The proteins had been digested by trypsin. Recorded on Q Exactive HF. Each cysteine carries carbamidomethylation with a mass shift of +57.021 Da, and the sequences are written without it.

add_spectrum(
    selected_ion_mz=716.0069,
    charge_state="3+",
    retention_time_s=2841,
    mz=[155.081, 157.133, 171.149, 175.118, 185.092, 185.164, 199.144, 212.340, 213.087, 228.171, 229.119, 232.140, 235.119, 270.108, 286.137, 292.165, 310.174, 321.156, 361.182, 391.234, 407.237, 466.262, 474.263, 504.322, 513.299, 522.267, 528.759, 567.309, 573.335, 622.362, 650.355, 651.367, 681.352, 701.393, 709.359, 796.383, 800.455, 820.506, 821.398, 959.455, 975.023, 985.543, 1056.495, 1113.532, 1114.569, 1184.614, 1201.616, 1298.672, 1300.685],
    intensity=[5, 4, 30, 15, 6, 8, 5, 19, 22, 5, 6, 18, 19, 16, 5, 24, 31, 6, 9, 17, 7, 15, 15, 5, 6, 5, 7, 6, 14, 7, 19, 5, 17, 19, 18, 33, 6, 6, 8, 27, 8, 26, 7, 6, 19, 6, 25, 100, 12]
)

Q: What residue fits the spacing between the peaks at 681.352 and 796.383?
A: Observed 115.031, residue mass 115.027, matched to aspartate (D).

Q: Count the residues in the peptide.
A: The peptide is 19 residues long.

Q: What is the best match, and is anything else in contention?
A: YKVLDSDPDGPYDNTGVYK (98%)

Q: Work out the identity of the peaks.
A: y(7) 796.383; y(2) 310.174; y(8) 959.455; b(2) 292.165; y(6) 681.352; b(3) 391.234; int(PDG) 270.108; y(4) 466.262; b(7) 821.398; y(9)++ 528.759; y(9) 1056.495; y(5) 567.309; y(10) 1113.532; b(4) 504.322

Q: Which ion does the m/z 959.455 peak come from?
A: m/z 959.455 is identified as y(8), representing the last 8 residues (YDNTGVYK), charge 1+.

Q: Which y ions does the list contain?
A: y2, y4, y5, y6, y7, y8, y9 and y10.

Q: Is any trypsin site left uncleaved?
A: The missed-cleavage count is 1, with no cut after K2.